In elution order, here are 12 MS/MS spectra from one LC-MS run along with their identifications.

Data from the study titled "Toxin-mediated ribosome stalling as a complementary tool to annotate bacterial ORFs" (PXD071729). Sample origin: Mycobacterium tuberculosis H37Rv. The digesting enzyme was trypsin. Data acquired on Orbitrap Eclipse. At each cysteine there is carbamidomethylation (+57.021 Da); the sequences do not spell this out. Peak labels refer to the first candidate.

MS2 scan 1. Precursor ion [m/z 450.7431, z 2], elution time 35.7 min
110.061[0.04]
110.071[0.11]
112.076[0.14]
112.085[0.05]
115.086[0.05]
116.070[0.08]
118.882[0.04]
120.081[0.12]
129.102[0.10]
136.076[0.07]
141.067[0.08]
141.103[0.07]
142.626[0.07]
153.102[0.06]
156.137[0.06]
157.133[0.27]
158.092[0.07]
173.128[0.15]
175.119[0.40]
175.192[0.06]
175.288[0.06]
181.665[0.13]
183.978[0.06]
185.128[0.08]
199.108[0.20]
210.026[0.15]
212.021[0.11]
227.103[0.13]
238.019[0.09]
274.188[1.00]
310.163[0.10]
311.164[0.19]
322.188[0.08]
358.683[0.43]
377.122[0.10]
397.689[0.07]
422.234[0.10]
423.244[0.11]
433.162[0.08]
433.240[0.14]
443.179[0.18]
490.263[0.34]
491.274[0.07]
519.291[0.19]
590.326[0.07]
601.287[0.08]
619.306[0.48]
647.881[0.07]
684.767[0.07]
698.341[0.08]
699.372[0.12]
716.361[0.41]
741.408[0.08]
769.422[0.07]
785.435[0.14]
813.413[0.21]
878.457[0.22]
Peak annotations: 175.119: y1 +R; 274.188: y2 +V; 490.263: y4 +TD; 619.306: y5 +E; 716.361: y6 +P; 358.683: y6^2; 185.128: b2 +LA; 158.092: y1-17; 157.133: a2; 199.108: int PE-28; 227.103: int PE; 443.179: int PETD; 112.085: imm R-17
Peptide: LAPETDVR
Assignment confidence: 0.99
Alternative assignments: none close

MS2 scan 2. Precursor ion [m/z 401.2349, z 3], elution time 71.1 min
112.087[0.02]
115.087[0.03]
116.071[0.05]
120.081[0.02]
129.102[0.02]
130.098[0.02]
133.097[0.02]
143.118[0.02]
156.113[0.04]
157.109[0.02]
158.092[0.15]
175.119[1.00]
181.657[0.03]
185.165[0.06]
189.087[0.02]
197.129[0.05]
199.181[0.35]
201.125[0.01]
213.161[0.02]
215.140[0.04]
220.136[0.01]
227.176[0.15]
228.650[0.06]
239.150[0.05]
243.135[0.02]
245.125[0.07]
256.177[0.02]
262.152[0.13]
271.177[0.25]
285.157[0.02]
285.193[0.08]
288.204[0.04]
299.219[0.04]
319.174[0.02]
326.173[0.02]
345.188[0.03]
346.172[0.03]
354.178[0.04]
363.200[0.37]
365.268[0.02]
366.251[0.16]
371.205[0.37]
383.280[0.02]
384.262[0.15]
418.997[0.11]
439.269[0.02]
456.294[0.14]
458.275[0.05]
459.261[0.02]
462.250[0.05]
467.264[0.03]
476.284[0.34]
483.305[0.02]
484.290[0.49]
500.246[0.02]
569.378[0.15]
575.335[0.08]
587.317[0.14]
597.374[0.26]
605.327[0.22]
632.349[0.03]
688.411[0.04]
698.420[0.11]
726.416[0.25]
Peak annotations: 175.119: y1 +R; 262.152: y2 +S; 363.200: y3 +T; 476.284: y4 +L; 605.327: y5 +E; 256.177: b2 +VR; 371.205: b3 +D; 484.290: b4 +L; 597.374: b5 +L; 726.416: b6 +E; 157.109: y1-18; 158.092: y1-17; 245.125: y2-17; 345.188: y3-18; 346.172: y3-17; 458.275: y4-18; 459.261: y4-17; 587.317: y5-18; 239.150: b2-17; 120.081: b2-17^2; 354.178: b3-17; 467.264: b4-17; 456.294: a4; 569.378: a5; 698.420: a6; 189.087: int TS; 197.129: int LT-18; 199.181: int LL-28; 215.140: int LT; 227.176: int LL; 243.135: int LE; 112.087: imm R-17
Peptide: VRDLLELTSR
Assignment confidence: 0.99
Alternative assignments: none close

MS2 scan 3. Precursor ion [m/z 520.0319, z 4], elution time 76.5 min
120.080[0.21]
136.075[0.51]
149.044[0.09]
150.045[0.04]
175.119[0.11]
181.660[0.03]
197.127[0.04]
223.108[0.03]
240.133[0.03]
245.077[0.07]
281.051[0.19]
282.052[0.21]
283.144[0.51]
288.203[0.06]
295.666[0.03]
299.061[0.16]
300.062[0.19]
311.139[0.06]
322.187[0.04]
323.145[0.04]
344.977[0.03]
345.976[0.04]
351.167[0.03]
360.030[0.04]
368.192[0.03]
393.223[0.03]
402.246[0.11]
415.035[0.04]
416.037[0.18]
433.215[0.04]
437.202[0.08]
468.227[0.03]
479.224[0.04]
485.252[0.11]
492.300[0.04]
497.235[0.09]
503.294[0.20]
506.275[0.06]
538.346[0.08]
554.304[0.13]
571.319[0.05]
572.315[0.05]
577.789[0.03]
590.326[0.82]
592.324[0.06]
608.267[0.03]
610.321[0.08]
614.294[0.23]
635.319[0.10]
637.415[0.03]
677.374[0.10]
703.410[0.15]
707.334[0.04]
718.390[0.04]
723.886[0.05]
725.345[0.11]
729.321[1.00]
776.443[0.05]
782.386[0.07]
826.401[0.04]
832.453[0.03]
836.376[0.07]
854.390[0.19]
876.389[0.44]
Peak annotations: 175.119: y1 +R; 288.203: y2 +L; 538.346: y4 +LH; 637.415: y5 +V; 402.246: y11^3; 323.145: b6^2; 437.202: b8^2 +ID; 577.789: b11^2 +PAL
Peptide: HNQAHGIDPALGTQVLHLR
Assignment confidence: 0.90
Alternative assignments: none close
Likely interfering peptide: ALHAVGQVFEAM(ox)IR (3+, m/z 519.95): 322.187: b3; 393.223: b4; 506.275: y4; 635.319: y5; 677.374: b7; 776.443: b8; 782.386: y6

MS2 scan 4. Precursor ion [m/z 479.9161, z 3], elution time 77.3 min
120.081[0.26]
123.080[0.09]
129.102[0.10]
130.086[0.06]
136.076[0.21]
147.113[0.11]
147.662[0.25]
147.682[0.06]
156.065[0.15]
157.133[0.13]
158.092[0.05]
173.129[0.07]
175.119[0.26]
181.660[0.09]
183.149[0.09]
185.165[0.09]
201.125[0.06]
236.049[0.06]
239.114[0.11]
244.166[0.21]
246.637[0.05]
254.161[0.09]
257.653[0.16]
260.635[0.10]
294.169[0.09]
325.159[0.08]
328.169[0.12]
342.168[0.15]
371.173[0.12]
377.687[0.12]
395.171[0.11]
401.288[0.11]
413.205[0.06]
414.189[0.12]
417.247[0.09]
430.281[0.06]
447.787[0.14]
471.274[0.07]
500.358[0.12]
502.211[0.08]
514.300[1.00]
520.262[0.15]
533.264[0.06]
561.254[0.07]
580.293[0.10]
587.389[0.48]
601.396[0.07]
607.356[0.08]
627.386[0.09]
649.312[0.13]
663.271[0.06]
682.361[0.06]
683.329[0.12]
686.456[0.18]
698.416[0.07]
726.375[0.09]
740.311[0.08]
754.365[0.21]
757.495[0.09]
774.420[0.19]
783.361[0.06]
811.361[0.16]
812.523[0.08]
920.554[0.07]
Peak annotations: 175.119: y1 +R; 417.247: y3 +IE; 514.300: y4 +P; 257.653: y4^2; 627.386: y5 +L; 698.416: y6 +A; 239.114: b2 +TH; 580.293: b5 +PML; 811.361: b7 +CA; 158.092: y1-17; 783.361: a7
Peptide: THPMLCALPIER
Assignment confidence: 0.99
Alternative assignments: none close
Likely interfering peptide: RHPEYAVSVLLR (3+, m/z 480.61): 294.169: b2; 401.288: y3; 500.358: y4; 520.262: b4; 587.389: y5; 683.329: b5; 686.456: y6; 754.365: b6; 757.495: y7; 920.554: y8

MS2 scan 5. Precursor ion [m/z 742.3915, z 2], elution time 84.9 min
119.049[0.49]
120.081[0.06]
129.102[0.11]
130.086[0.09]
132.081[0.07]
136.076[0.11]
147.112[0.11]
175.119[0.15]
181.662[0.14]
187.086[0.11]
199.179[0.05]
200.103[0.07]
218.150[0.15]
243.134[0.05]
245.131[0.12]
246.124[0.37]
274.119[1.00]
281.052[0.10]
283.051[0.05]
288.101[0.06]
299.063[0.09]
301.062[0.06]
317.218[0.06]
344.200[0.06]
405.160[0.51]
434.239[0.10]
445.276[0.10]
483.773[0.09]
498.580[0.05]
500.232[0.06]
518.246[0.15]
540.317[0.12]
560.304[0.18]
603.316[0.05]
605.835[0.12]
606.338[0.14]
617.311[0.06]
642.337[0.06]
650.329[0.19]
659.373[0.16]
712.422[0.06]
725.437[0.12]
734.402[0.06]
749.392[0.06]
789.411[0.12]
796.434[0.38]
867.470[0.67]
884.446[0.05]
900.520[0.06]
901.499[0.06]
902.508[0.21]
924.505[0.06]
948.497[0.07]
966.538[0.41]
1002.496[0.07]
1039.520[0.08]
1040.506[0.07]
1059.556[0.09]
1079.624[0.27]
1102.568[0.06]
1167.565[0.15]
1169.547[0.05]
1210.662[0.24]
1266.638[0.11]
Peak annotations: 147.112: y1 +K; 218.150: y2 +A; 317.218: y3 +V; 445.276: y4 +Q; 560.304: y5 +D; 659.373: y6 +V; 796.434: y7 +H; 867.470: y8 +A; 434.239: y8^2; 966.538: y9 +V; 483.773: y9^2; 1079.624: y10 +L; 540.317: y10^2; 1210.662: y11 +M; 605.835: y11^2; 274.119: b2 +SW; 405.160: b3 +M; 518.246: b4 +L; 617.311: b5 +V; 1167.565: b10; 1266.638: b11 +V; 129.102: y1-18; 130.086: y1-17; 500.232: b4-18; 246.124: a2; 245.131: int ML; 344.200: int MLV; 606.338: y11^2 iso1
Peptide: SWMLVAHVDQVAK
Assignment confidence: 0.99
Alternative assignments: none close

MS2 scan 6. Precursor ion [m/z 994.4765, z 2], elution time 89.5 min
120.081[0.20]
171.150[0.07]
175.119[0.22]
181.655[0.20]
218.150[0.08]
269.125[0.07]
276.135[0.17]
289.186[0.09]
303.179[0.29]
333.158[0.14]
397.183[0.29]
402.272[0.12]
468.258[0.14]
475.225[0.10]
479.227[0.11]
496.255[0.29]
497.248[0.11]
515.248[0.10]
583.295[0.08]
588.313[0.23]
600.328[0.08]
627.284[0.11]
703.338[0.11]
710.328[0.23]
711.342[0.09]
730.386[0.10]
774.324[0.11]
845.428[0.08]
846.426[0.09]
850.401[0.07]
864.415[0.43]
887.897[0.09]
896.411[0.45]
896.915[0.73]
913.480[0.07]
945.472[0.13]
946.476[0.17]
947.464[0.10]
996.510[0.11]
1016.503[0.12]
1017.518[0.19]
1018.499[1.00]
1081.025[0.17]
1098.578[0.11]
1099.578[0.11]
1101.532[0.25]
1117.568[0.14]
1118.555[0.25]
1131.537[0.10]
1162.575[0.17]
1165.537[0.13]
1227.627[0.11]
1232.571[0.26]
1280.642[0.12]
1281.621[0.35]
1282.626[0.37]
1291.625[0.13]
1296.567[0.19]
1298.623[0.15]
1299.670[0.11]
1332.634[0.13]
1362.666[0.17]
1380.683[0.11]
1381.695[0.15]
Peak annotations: 175.119: y1 +R; 730.386: y7; 945.472: y9 +TN; 1016.503: y10 +A; 1117.568: y11 +T; 1280.642: y12 +Y; 276.135: b2 +FQ; 333.158: b3 +G; 1362.666: y13-17; 120.081: imm F
Peptide: FQGFEVYTATNGAQALDR
Assignment confidence: 0.90
Alternative assignments: none close

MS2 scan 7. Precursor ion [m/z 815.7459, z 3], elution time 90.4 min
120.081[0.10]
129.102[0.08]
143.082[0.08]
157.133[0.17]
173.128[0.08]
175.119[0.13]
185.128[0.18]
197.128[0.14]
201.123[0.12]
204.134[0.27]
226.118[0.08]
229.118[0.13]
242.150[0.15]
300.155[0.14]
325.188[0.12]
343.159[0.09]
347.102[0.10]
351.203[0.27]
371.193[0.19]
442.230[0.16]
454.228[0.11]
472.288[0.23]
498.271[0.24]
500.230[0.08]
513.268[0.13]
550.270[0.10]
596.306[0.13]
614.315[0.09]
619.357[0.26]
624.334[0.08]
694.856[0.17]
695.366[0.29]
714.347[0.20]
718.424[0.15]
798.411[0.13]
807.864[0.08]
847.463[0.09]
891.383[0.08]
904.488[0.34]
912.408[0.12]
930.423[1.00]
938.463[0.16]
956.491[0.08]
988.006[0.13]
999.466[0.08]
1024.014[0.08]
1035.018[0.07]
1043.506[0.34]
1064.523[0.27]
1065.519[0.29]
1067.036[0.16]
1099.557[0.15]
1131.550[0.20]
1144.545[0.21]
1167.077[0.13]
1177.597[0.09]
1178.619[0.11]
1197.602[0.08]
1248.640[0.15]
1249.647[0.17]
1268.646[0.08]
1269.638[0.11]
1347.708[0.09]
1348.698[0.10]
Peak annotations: 175.119: y1 +R; 472.288: y4 +PVT; 619.357: y5 +F; 718.424: y6 +V; 847.463: y7 +E; 904.488: y8 +G; 1064.523: y9 +C; 1177.597: y10 +L; 1248.640: y11 +A; 1347.708: y12 +V; 185.128: b2 +IA; 999.466: b10; 500.230: b10^2; 1197.602: b12 +VV; 1268.646: b13 +A; 351.203: y6-17^2; 454.228: b5-18; 157.133: a2; 347.102: int CGE; 120.081: imm F; 1065.519: y9 iso1; 1249.647: y11 iso1
Peptide: IAESAVM(ox)GSHVVALCGEVFPVTR
Assignment confidence: 0.99
Alternative assignments: none close
Likely interfering peptide: AAVEAATVTDSDGNTIDTSEFFGK (3+, m/z 816.05): 143.082: b2; 204.134: y2; 242.150: b3; 371.193: b4; 442.230: b5; 498.271: y4; 513.268: b6; 614.315: b7; 714.347: y6; 930.423: y8; 1043.506: y9; 1144.545: y10

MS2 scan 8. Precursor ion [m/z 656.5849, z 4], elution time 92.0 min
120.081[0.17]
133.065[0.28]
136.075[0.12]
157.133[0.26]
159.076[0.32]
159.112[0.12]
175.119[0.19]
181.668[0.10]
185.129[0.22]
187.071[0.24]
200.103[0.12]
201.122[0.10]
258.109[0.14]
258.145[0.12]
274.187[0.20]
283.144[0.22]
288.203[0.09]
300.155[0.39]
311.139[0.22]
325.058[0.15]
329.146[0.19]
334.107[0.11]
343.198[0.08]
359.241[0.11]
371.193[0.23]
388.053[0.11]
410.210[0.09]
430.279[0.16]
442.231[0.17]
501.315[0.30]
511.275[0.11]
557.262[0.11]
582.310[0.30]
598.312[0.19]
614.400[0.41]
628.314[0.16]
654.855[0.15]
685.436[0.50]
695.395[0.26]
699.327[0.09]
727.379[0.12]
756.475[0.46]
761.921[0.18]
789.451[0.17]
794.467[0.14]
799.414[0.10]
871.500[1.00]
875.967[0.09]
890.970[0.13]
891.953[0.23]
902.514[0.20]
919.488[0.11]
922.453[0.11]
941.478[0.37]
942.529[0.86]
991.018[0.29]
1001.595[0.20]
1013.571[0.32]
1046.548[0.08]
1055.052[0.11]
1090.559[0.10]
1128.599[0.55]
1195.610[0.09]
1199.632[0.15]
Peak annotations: 175.119: y1 +R; 511.275: y4 +QAH; 582.310: y5 +A; 695.395: y6 +L; 794.467: y7 +V; 891.953: y15^2; 941.478: y16^2 +V; 991.018: y17^2 +V; 1055.052: y18^2 +Q; 1090.559: y19^2 +A; 727.379: y19^3; 187.071: b2 +DA; 283.144: y5-17^2; 159.076: a2; 258.145: int SGI; 120.081: imm F
Peptide: DASGIAQVVFRDPQDTEVLAQAHR
Assignment confidence: 0.90
Alternative assignments: none close
Likely interfering peptide: LADAADAALAAALR (2+, m/z 656.86): 185.129: b2; 288.203: y2; 300.155: b3; 359.241: y3; 371.193: b4; 430.279: y4; 442.231: b5; 501.315: y5; 614.400: y6; 685.436: y7; 699.327: b8; 756.475: y8; 871.500: y9; 1013.571: y11; 1128.599: y12; 1199.632: y13

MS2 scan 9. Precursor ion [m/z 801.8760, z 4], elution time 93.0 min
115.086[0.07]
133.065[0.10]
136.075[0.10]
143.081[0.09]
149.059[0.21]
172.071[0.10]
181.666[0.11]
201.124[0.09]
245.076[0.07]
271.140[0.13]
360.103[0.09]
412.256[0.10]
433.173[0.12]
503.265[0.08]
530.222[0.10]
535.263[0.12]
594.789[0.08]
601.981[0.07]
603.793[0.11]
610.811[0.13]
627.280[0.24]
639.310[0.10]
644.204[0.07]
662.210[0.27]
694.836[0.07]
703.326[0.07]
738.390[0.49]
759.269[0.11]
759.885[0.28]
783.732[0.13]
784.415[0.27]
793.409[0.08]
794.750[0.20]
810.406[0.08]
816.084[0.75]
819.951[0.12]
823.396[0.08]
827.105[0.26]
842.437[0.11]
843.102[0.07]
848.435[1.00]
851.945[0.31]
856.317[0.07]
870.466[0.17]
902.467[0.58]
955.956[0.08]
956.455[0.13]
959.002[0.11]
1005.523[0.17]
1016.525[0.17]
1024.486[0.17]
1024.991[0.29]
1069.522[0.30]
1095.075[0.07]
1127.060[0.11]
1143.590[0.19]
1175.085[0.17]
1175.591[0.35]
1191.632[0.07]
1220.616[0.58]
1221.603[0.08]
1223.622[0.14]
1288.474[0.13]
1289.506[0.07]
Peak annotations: 1069.522: y10; 535.263: y10^2; 603.793: y11^2 +H; 639.310: y12^2 +A; 759.885: y14^2 +LQ; 851.945: y16^2 +AL; 902.467: y17^2 +T; 601.981: y17^3; 959.002: y18^2 +I; 1016.525: y19^2 +D; 1175.085: y22^2 +PGY; 783.732: y22^3; 1223.622: y23^2 +P; 816.084: y23^3; 848.435: y24^3 +P; 143.081: b2 +AA; 662.210: b6; 759.269: b7 +P; 856.317: b8 +P; 1288.474: b12; 1005.523: y10-64; 503.265: y10-64^2; 594.789: y11-18^2; 694.836: y13-17^2; 819.951: y16-64^2; 870.466: y17-64^2; 644.204: b6-18; 115.086: a2; 172.071: int NG; 245.076: int ED; 271.140: int VNG; 360.103: int EDD; 433.173: int PGYD; 530.222: int PPGYD; 627.280: int PPPGYD; 136.075: imm Y; 1175.591: y22^2 iso1
Peptide: AAEDDCPPPGYDITALLQAHPHAVNGTAM(ox)R
Assignment confidence: 0.90
Alternative assignments: none close

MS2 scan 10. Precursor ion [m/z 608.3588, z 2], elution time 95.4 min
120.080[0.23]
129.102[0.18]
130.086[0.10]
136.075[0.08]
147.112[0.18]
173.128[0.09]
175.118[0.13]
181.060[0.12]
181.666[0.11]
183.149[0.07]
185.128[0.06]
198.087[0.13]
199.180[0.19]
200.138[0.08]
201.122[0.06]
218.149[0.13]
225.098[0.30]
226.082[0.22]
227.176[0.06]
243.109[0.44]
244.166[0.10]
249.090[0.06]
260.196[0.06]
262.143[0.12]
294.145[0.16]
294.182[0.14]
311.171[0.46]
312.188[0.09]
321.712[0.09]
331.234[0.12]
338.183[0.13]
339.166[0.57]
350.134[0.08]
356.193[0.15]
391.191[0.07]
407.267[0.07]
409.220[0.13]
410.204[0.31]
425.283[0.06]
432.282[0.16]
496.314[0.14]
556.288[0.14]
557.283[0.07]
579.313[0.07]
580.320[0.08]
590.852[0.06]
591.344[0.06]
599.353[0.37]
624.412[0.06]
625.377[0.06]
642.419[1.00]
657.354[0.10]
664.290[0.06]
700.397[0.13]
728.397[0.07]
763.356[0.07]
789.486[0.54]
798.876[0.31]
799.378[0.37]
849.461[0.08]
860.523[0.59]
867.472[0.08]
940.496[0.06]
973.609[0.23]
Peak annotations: 147.112: y1 +K; 218.149: y2 +A; 331.234: y3 +L; 432.282: y4 +T; 642.419: y6 +PL; 321.712: y6^2; 789.486: y7 +F; 860.523: y8 +A; 973.609: y9 +I; 243.109: b2 +QN; 356.193: b3 +I; 129.102: y1-18; 130.086: y1-17; 200.138: y2-18; 201.122: y2-17; 624.412: y6-18; 225.098: b2-18; 226.082: b2-17; 338.183: b3-18; 339.166: b3-17; 409.220: b4-18; 410.204: b4-17; 556.288: b5-18; 867.472: b8-18; 599.353: p-18^2; 185.128: int IA; 496.314: int PLTLA; 120.080: imm F
Peptide: QNIAFPLTLAK
Assignment confidence: 0.99
Alternative assignments: none close

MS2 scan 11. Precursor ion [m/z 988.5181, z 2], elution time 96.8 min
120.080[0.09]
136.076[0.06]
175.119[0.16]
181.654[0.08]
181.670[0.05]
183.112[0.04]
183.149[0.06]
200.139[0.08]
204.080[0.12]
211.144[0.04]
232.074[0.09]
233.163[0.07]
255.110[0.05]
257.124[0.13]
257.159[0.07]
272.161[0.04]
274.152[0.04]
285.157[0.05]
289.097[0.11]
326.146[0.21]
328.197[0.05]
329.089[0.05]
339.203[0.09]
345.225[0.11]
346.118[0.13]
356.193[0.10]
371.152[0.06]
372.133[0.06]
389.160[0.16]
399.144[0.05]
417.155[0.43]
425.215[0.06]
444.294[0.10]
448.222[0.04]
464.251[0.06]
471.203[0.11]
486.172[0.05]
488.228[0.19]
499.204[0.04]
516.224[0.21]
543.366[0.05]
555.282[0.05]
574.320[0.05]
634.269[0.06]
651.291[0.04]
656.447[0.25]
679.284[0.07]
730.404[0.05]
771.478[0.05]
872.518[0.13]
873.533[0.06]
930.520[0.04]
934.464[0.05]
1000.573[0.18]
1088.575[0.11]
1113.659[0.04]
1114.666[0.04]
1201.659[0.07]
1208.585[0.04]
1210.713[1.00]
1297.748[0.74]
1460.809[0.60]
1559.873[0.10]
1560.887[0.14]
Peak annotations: 175.119: y1 +R; 345.225: y3 +AV; 444.294: y4 +V; 543.366: y5 +V; 656.447: y6 +L; 771.478: y7 +D; 872.518: y8 +T; 1000.573: y9 +Q; 1113.659: y10 +I; 1210.713: y11 +P; 1297.748: y12 +S; 1460.809: y13 +Y; 1559.873: y14 +V; 232.074: b2 +CA; 289.097: b3 +G; 346.118: b4 +G; 417.155: b5 +A; 516.224: b6 +V; 679.284: b7 +Y; 257.159: y2-17; 328.197: y3-17; 399.144: b5-18; 204.080: a2; 389.160: a5; 488.228: a6; 651.291: a7; 183.149: int PI-28; 211.144: int PI; 257.124: int AGGA; 285.157: int GGAV; 339.203: int PIQ; 136.076: imm Y; 1114.666: y10 iso1; 1560.887: y14 iso1
Peptide: CAGGAVYSPIQTDLVVAVR
Assignment confidence: 0.99
Alternative assignments: none close

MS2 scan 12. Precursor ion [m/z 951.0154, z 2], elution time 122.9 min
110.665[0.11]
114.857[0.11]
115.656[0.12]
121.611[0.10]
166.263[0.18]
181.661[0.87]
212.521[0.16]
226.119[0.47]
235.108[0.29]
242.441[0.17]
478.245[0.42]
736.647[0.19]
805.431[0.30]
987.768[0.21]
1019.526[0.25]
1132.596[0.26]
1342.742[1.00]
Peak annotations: 478.245: y4; 805.431: y7 +IVD; 1019.526: y9 +VD; 1132.596: y10 +L; 1342.742: y12 +PL; 235.108: b2 +YA; 226.119: int PQ
Peptide: YAVPQPLLVDIVDTMAR
Assignment confidence: 0.90
Alternative assignments: none close